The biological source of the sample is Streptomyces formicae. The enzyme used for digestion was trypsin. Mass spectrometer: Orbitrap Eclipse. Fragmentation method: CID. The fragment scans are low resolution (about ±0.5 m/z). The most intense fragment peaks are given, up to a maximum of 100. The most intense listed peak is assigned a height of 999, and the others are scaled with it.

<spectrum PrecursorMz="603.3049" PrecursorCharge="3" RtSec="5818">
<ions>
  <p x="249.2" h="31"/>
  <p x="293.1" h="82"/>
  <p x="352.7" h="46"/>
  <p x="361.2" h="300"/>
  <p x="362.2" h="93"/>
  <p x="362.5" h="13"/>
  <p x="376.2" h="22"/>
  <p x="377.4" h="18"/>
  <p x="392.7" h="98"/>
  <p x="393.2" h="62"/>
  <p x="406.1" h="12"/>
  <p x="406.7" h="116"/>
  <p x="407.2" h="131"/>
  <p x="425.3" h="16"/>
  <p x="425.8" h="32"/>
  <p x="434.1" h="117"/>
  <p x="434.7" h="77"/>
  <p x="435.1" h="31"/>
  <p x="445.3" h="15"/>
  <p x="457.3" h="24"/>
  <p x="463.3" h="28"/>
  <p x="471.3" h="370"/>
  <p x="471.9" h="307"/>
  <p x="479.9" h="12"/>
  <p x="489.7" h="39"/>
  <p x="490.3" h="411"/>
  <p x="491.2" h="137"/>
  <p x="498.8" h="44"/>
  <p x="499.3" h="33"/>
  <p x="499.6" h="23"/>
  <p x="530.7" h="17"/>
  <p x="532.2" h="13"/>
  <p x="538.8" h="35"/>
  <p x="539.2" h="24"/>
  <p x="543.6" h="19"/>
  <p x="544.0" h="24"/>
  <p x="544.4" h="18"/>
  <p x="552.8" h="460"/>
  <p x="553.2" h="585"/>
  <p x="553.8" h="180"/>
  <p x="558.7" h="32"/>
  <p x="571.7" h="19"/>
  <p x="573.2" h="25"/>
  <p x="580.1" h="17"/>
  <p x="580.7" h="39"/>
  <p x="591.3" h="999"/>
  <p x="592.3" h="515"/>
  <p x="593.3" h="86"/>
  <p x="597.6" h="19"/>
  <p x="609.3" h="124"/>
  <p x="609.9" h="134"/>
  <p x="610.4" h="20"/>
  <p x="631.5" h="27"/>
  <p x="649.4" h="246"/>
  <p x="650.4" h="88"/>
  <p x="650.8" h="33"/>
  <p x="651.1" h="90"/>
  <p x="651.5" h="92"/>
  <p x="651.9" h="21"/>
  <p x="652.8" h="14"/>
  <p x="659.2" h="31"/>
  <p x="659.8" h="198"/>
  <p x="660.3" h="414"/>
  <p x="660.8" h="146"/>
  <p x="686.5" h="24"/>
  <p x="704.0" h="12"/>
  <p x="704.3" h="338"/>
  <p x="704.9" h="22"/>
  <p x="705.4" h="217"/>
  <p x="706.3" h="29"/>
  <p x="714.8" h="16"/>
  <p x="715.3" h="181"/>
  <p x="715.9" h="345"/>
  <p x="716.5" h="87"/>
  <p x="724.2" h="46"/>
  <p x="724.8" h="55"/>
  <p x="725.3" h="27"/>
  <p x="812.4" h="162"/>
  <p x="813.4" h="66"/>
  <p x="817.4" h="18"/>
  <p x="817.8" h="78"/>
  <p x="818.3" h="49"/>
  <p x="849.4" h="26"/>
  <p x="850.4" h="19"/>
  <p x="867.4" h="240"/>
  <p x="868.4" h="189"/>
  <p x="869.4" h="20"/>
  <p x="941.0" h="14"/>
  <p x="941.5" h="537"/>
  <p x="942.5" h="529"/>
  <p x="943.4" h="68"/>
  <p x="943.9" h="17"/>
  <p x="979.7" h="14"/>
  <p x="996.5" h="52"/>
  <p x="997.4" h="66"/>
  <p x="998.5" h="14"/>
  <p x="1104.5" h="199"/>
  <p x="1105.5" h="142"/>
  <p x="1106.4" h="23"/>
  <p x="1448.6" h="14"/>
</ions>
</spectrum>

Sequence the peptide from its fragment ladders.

From precursor m/z 603.3049 and charge 3+, the neutral mass comes to 1806.893 Da.

In the y series, reading runs from the C-terminus and begins at water plus a proton (19.018):
y2 361.2: +342.2 = tentatively R + W, order unknown
y3 490.3: +129.1 = E
y4 591.3: +101.0 = T
y5 704.3: +113.0 = L/I
y6 867.4: +163.1 = Y
y7 996.5: +129.1 = E
Remaining mass between the last y ion and MH+: 811.4 = unidentified residues

b ions: N-terminus first, starting mass one proton (1.007):
b1 376.2: +375.2 = A with the terminal +304.21
b2 463.3: +87.1 = S
b3 649.4: +186.1 = W
b4 812.4: +163.0 = Y
b5 941.5: +129.1 = E
b6 1104.5: +163.0 = Y

Result: [+304.2071]-ASWYEYLTE[342.2 Da], incomplete where a mass is shown. L is written for L/I.

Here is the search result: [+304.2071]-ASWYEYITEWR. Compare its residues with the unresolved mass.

WR weighs 342.180, for the gap of 342.2.
The whole peptide comes to 1806.890 Da, against 1806.893 measured.

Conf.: 99%
Fragment assignments: y5++ at 352.7, y2 at 361.2, y2 isotope at 362.2, b1 at 376.2, b4++ at 406.7, y6++ at 434.1, b2 at 463.3, b5++ at 471.3, y7-H2O++ at 489.7, y3 at 490.3, y3 isotope at 491.2, y7++ at 498.8, b6++ at 553.2, y4-H2O at 573.2, y8++ at 580.7, y4 at 591.3, y4 isotope at 592.3, b7++ at 609.3, b3 at 649.4, b3 isotope at 650.4, b8-H2O++ at 651.1, b8++ at 660.3, y5 at 704.3, b9-H2O++ at 715.3, b4 at 812.4, b4 isotope at 813.4, y6-H2O at 849.4, y6 at 867.4, b5 at 941.5, y7 at 996.5, b6 at 1104.5, b6 isotope at 1105.5